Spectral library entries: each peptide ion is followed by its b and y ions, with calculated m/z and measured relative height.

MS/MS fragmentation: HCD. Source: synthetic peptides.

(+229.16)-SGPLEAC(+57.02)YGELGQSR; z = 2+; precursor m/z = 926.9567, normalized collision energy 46
- 175.119;89 "y1"
- 262.151;23 "y2"
- 317.202;86 "b1"
- 374.224;77 "b2"
- 390.210;6 "y3"
- 447.231;22 "y4"
- 471.276;21 "b3"
- 560.315;49 "y5"
- 584.361;55 "b4"
- 713.403;100 "b5"
- 746.379;13 "y7"
- 784.440;43 "b6"
- 909.442;13 "y8"
- 944.471;28 "b7"
- 1069.473;6 "y9"
- 1107.534;3 "b8"
- 1140.510;15 "y10"
- 1164.556;7 "b9"
- 1269.553;4 "y11"
- 1293.598;4 "b10"
- 1382.637;3 "y12"
- 1536.711;3 "y14"

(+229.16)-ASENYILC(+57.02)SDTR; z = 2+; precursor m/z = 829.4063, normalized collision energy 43
- 175.119;28 "y1"
- 276.167;100 "y2"
- 301.207;18 "b1"
- 388.239;10 "b2"
- 391.194;5 "y3"
- 478.226;2 "y4"
- 517.282;14 "b3"
- 631.325;36 "b4"
- 638.256;2 "y5"
- 751.340;2 "y6"
- 794.388;18 "b5"
- 864.424;1 "y7"
- 907.472;5 "b6"
- 1020.556;1 "b7"

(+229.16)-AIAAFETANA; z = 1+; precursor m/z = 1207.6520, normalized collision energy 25
- 301.207;18 "b1"
- 376.183;3 "y4"
- 414.291;41 "b2"
- 485.328;52 "b3"
- 556.366;76 "b4"
- 652.294;2 "y6"
- 703.434;68 "b5"
- 723.331;2 "y7"
- 794.368;2 "y8"
- 832.477;100 "b6"
- 907.452;2 "y9"
- 933.524;77 "b7"
- 1004.561;72 "b8"
- 1118.604;54 "b9"

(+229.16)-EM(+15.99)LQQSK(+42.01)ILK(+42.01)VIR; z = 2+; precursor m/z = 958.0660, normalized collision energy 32
- 175.119;85 "y1"
- 288.203;19 "y2"
- 359.213;100 "b1"
- 387.271;24 "y3"
- 506.248;19 "b2"
- 557.377;20 "y4"
- 623.339;20 "b8^2"
- 670.461;27 "y5"
- 747.391;34 "b4"
- 783.545;21 "y6"
- 875.449;23 "b5"
- 953.651;25 "y7"
- 1040.683;36 "y8"
- 1168.741;64 "y9"
- 1296.800;53 "y10"
- 1409.884;29 "y11"

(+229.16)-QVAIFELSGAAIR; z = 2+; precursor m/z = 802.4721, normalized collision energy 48
- 175.119;64 "y1"
- 288.203;7 "y2"
- 358.229;100 "b1"
- 359.240;11 "y3"
- 430.277;3 "y4"
- 457.297;38 "b2"
- 487.299;5 "y5"
- 528.334;43 "b3"
- 574.331;4 "y6"
- 641.418;28 "b4"
- 687.415;8 "y7"
- 788.487;9 "b5"
- 816.457;2 "y8"
- 917.529;10 "b6"
- 963.526;3 "y9"
- 1076.610;2 "y10"
- 1147.647;2 "y11"
- 1246.715;2 "y12"

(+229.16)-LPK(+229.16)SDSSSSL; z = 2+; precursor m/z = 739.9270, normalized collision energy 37
- 132.102;2 "y1"
- 219.134;5 "y2"
- 343.254;79 "b1"
- 440.307;1 "b2"
- 500.316;100 "b5^2"
- 543.832;10 "b6^2"
- 568.803;3 "y9^2"
- 587.348;16 "b7^2"
- 630.864;19 "b8^2"
- 674.380;15 "b9^2"
- 999.624;1 "b5"
- 1039.547;2 "y8"
- 1136.600;49 "y9"

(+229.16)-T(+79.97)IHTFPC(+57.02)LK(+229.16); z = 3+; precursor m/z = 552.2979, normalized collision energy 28
- 325.199;3 "y3^2"
- 331.167;20 "b3^2"
- 373.725;100 "y4^2"
- 376.276;21 "y1"
- 381.691;25 "b4^2"
- 411.184;5 "b1"
- 447.259;8 "y5^2"
- 455.225;19 "b5^2"
- 489.360;22 "y2"
- 583.767;4 "b7^2"
- 622.855;2 "y8^2"
- 649.390;17 "y3"
- 661.327;6 "b3"
- 746.443;73 "y4"
- 893.512;5 "y5"
- 909.443;4 "b5"
- 994.559;3 "y6"

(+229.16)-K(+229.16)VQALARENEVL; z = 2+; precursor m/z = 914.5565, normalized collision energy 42
- 132.102;6 "y1"
- 231.170;25 "y2"
- 535.360;56 "b6^2"
- 587.428;100 "b1"
- 613.411;13 "b7^2"
- 677.932;5 "b8^2"
- 686.497;25 "b2"
- 734.954;15 "b9^2"
- 759.400;12 "y6"
- 799.475;23 "b10^2"
- 814.555;53 "b3"
- 830.437;16 "y7"
- 849.009;8 "b11^2"
- 885.592;41 "b4"
- 943.521;11 "y8"
- 998.676;20 "b5"
- 1014.558;16 "y9"
- 1069.713;19 "b6"
- 1142.616;13 "y10"
- 1241.685;29 "y11"

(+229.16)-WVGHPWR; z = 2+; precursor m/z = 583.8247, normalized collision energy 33
- 175.119;100 "y1"
- 355.203;14 "b4^2"
- 416.250;34 "b1"
- 458.251;28 "y3"
- 496.769;8 "b6^2"
- 515.318;23 "b2"
- 572.339;26 "b3"
- 595.310;7 "y4"
- 652.331;24 "y5"
- 751.400;30 "y6"
- 806.451;5 "b5"
- 992.530;18 "b6"

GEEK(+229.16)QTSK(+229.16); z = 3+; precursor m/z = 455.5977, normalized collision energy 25
- 187.071;39 "b2"
- 232.158;4 "y2^2"
- 282.681;4 "y3^2"
- 316.114;7 "b3"
- 337.190;19 "b4^2"
- 376.276;35 "y1"
- 401.219;9 "b5^2"
- 451.743;23 "b6^2"
- 463.308;100 "y2"
- 525.340;35 "y5^2"
- 564.355;67 "y3"
- 589.861;14 "y6^2"
- 673.372;21 "b4"
- 692.414;25 "y4"
- 801.430;5 "b5"

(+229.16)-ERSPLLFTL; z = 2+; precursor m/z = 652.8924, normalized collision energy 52
- 132.102;68 "y1"
- 233.150;55 "y2"
- 350.203;45 "b4^2"
- 359.213;100 "b1"
- 406.745;71 "b5^2"
- 463.287;13 "b6^2"
- 515.314;52 "b2"
- 602.346;13 "b3"
- 699.399;23 "b4"
- 812.483;39 "b5"
- 925.567;6 "b6"

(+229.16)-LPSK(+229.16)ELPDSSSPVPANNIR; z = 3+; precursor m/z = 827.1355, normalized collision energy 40
- 175.119;36 "y1"
- 288.203;10 "y2"
- 342.693;4 "y6^2"
- 343.254;100 "b1"
- 402.246;8 "y3"
- 440.307;3 "b2"
- 442.802;11 "b4^2"
- 507.323;75 "b5^2"
- 516.289;9 "y4"
- 563.865;37 "b6^2"
- 587.326;9 "y5"
- 612.392;2 "b7^2"
- 669.905;42 "b8^2"
- 684.379;81 "y6"
- 713.421;10 "b9^2"
- 756.937;10 "b10^2"
- 783.447;8 "y7"
- 800.453;16 "b11^2"
- 848.980;3 "b12^2"
- 880.500;60 "y8"
- 884.597;4 "b4"
- 898.514;8 "b13^2"
- 967.532;20 "y9"
- 977.034;3 "y16^2"
- 982.559;1 "b15^2"
- 1013.640;14 "b5"
- 1020.550;3 "y17^2"
- 1054.564;16 "y10"
- 1069.076;25 "y18^2"
- 1126.724;8 "b6"
- 1141.596;85 "y11"
- 1256.623;11 "y12"
- 1338.803;2 "b8"
- 1353.676;65 "y13"
- 1466.760;14 "y14"
- 1595.802;5 "y15"